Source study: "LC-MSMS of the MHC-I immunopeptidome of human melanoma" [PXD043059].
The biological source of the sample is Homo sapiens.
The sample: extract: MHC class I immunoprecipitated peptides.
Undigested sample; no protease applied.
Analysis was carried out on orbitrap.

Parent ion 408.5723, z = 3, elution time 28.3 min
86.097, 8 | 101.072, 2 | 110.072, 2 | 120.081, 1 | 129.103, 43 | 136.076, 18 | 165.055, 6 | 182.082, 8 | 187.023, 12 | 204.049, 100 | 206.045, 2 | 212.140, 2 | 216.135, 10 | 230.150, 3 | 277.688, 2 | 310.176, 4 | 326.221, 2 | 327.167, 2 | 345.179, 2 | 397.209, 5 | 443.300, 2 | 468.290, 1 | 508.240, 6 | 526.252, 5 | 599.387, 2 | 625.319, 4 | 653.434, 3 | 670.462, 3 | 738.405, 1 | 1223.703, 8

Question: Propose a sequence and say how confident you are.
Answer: KTKQLVESKY [99%]

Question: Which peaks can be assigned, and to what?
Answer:
- 86.097: immonium L/I
- 101.072: immonium Q
- 136.076: immonium Y
- 182.082: y1
- 212.140: b2-H2O
- 230.150: b2
- 310.176: y2
- 327.167: int ESK-H2O
- 345.179: int ESK
- 397.209: y3
- 468.290: b4-H2O
- 508.240: y4-H2O
- 526.252: y4
- 599.387: b5
- 625.319: y5
- 738.405: y6
- 1223.703: prec

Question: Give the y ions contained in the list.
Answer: y1, y2, y3, y4, y5 and y6.

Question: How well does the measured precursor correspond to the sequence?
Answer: Using the theoretical m/z of 408.5713, one obtains an error of +2.4 ppm.

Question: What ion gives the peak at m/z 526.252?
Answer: It is y4 at m/z 526.252: the last 4 residues (ESKY), charge 1+.

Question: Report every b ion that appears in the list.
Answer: b2 and b5.